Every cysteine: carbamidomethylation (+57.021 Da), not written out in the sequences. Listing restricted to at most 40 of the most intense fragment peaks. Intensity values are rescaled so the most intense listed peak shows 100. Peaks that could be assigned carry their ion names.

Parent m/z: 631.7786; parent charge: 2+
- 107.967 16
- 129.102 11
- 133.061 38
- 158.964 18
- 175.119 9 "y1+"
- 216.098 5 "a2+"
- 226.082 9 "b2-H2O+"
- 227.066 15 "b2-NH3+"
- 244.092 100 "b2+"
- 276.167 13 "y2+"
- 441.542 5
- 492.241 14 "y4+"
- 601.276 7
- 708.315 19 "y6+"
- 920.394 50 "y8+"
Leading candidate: DQVPDTDSETR [0.99]
Modifications: none | Monoisotopic mass: 1261.5422 Da | Explained intensity: 71% | Backbone bonds with an ion: 6 of 10 | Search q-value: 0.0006 | Precursor neutral mass: 1261.543 Da | Order taken from the database: D1-Q2, P4-D5, T6-D7, S8-E9

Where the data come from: The sample was taken from Rattus norvegicus. The sample: method: nanoLC-MS/MS, data-dependent acquisition, label-free. Protein digestion was performed with trypsin.